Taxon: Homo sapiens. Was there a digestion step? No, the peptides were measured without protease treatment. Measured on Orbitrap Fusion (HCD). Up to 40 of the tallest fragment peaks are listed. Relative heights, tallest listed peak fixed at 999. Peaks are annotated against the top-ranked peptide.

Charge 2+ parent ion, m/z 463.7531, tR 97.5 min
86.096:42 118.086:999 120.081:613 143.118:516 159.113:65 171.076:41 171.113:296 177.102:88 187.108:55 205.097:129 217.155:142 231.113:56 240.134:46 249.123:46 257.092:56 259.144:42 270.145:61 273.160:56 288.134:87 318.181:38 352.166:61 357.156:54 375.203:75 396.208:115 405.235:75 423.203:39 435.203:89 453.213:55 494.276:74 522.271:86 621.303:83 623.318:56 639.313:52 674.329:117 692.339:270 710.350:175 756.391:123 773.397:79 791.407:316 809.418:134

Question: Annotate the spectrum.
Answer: 118.086: y_1 | 217.155: y_2 | 405.235: y_4 | 756.391: y_7 | 171.113: b_2 | 318.181: b_3 | 375.203: b_4 | 522.271: b_5 | 623.318: b_6 | 710.350: b_7 | 809.418: b_8 | 692.339: b_7-H2O | 791.407: b_8-H2O | 143.118: a_2 | 494.276: a_5 | 159.113: internal SV-CO | 177.102: internal FG-CO | 187.108: internal SV | 205.097: internal FG | 231.113: internal FT-H2O | 249.123: internal FT | 352.166: internal FGF | 453.213: internal FGFT | 120.081: immonium F

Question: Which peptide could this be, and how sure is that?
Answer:
1. AVFGFTSVV	high, 98%

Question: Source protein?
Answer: Transmembrane 6 superfamily member 1 (TM6SF1, Q9BZW5), residues 68 to 76.

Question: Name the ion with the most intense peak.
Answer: The identity of the m/z 118.086 peak is y_1: the last residue (V), charge 1+.

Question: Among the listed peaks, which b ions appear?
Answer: b2, b3, b4, b5, b6, b7 and b8.